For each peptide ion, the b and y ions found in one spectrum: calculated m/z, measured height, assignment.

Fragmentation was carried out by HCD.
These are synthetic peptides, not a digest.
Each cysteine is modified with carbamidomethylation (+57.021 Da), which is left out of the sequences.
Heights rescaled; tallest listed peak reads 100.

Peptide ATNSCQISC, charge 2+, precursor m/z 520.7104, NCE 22
(173.092;3) = b2
(179.048;68) = y1
(266.081;100) = y2
(379.165;5) = y3
(507.223;4) = y4
(662.256;18) = b6
(775.340;31) = b7
(862.372;14) = b8

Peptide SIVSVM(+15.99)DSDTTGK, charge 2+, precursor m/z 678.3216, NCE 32
(147.113;5) = y1
(201.123;100) = b2
(204.134;8) = y2
(300.192;16) = b3
(305.182;9) = y3
(387.224;6) = b4
(406.230;14) = y4
(435.679;10) = y8^2
(485.213;16) = y9^2
(521.257;7) = y5
(528.729;6) = y10^2
(578.264;10) = y11^2
(608.289;19) = y6
(723.316;30) = y7
(870.351;54) = y8
(969.419;19) = y9
(1056.451;61) = y10
(1155.520;25) = y11

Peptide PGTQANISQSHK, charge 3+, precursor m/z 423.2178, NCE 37
(147.113;13) = y1
(155.081;28) = b2
(256.129;34) = b3
(284.172;52) = y2
(293.651;5) = y5^2
(371.204;46) = y3
(384.188;77) = b4
(455.225;39) = b5
(499.262;13) = y4
(569.268;41) = b6
(586.294;100) = y5
(682.352;5) = b7
(699.378;15) = y6
(813.421;5) = y7
(884.458;2) = y8

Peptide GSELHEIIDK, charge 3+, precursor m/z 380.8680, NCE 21
(145.061;30) = b2
(147.113;14) = y1
(188.116;1) = y3^2
(244.658;1) = y4^2
(262.140;14) = y2
(274.103;1) = b3
(309.179;1) = y5^2
(377.708;48) = y6^2
(434.250;96) = y7^2
(440.232;1) = b8^2
(488.308;8) = y4
(497.746;1) = b9^2
(498.772;100) = y8^2
(542.288;28) = y9^2
(617.350;16) = y5
(653.289;2) = b6
(754.409;10) = y6
(766.373;2) = b7
(867.493;1) = y7

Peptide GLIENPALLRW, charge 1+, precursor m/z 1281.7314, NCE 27
(695.372;12) = b7
(755.456;15) = y6
(808.456;16) = b8
(869.499;100) = y7
(921.540;17) = b9
(1077.641;40) = b10

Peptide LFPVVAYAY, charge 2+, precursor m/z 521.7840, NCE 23
(182.081;100) = y1
(253.118;40) = y2
(261.160;26) = b2
(416.182;12) = y3
(457.281;4) = b4
(487.219;7) = y4
(556.349;12) = b5
(586.287;4) = y5
(627.386;26) = b6
(782.408;25) = y7
(790.450;26) = b7
(861.487;28) = b8

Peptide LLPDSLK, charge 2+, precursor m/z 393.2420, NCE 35
(147.113;31) = y1
(227.175;17) = b2
(260.197;15) = y2
(280.158;32) = y5^2
(347.229;32) = y3
(462.256;21) = y4
(559.309;100) = y5
(672.393;7) = y6

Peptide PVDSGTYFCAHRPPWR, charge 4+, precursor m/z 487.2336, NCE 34
(175.119;28) = y1
(197.128;30) = b2
(278.156;4) = y4^2
(283.493;3) = y6^3
(312.155;23) = b3
(356.206;4) = y5^2
(360.515;3) = y8^3
(361.198;3) = y2
(399.187;6) = b4
(409.538;6) = y9^3
(424.736;16) = y6^2
(456.209;10) = b5
(458.251;4) = y3
(460.254;49) = y7^2
(540.269;97) = y8^2
(555.304;23) = y4
(557.257;12) = b6
(613.804;100) = y9^2
(695.335;35) = y10^2
(745.859;7) = y11^2
(774.370;14) = y12^2
(817.886;6) = y13^2
(875.399;5) = y14^2

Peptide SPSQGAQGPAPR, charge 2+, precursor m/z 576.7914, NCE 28
(175.119;2) = y1
(185.092;22) = b2
(272.124;19) = b3
(272.172;15) = y2
(343.209;2) = y3
(377.204;1) = y8^2
(400.183;29) = b4
(440.262;12) = y4
(441.233;6) = y9^2
(457.204;4) = b5
(484.749;22) = y10^2
(497.283;36) = y5
(528.241;6) = b6
(533.275;72) = y11^2
(625.342;25) = y6
(656.300;9) = b7
(696.379;17) = y7
(713.321;2) = b8
(753.400;100) = y8
(810.374;1) = b9
(881.459;23) = y9
(968.491;27) = y10
(978.464;1) = b11